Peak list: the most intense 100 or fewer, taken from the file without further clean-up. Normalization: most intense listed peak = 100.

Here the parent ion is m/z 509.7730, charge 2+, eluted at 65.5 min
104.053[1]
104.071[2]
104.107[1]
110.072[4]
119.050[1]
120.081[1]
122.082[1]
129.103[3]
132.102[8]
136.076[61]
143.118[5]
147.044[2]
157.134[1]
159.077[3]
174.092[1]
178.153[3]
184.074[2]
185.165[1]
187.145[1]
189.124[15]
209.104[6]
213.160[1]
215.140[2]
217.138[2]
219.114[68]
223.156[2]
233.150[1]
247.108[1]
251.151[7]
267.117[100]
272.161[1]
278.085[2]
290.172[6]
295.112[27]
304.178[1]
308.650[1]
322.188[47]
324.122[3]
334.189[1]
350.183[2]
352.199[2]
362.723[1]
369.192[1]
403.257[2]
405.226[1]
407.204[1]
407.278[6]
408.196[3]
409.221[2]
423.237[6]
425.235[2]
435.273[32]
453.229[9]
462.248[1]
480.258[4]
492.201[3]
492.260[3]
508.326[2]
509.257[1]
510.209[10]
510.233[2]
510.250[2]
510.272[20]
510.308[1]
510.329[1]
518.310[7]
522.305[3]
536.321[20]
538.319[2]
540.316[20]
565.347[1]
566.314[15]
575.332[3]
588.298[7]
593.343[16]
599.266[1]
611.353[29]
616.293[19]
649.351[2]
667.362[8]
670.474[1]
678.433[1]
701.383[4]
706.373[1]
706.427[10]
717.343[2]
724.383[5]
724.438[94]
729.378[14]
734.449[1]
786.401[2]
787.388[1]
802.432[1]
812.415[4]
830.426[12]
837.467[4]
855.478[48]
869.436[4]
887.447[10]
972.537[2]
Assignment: YMIAHITGL (0.99)
Mods: none
Calculated monoisotopic mass: 1017.5317 Da
Intensity explained: 73%
Backbone bonds with an ion: 8 of 8
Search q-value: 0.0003
Protein: Thymidylate synthase (TYMS, P04818)
Position in protein: 235-243
Observed mass: 1017.531 Da
Matched peaks: 104.053 is M immonium, 110.072 is H immonium, 132.102 is y1, 136.076 is Y immonium, 159.077 is int. TG, 187.145 is int. IT-CO, 189.124 is y2, 209.104 is int. AH, 215.140 is int. IT, 223.156 is int. HI-CO, 251.151 is int. HI, 267.117 is a2, 272.161 is y3-H2O, 290.172 is y3, 295.112 is b2, 308.650 is b5^2, 322.188 is int. IAH, 334.189 is int. HIT-H2O, 352.199 is int. HIT, 362.723 is y7^2, 403.257 is y4, 408.196 is b3, 409.221 is int. HITG, 423.237 is int. AHIT, 435.273 is int. IAHI, 453.229 is int. MIAH, 522.305 is y5-H2O, 540.316 is y5, 588.298 is a5, 593.343 is y6-H2O, 611.353 is y6, 616.293 is b5, 701.383 is a6, 706.427 is y7-H2O, 724.438 is y7, 729.378 is b6, 802.432 is a7, 812.415 is b7-H2O, 830.426 is b7, 837.467 is y8-H2O, 855.478 is y8, 869.436 is b8-H2O, 887.447 is b8

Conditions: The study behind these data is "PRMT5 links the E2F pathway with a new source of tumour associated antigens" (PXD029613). The sample was prepared from Homo sapiens. HLA class I complexes immunoprecipitated with W6/32 antibody, eluted with acetic acid, peptides separated on ProSwift RP-1S into two pooled fractions (even/odd), label-free, Orbitrap Fusion Lumos. Enzyme field: none; sample not digested. Measurements were performed with Orbitrap Fusion Lumos as the instrument.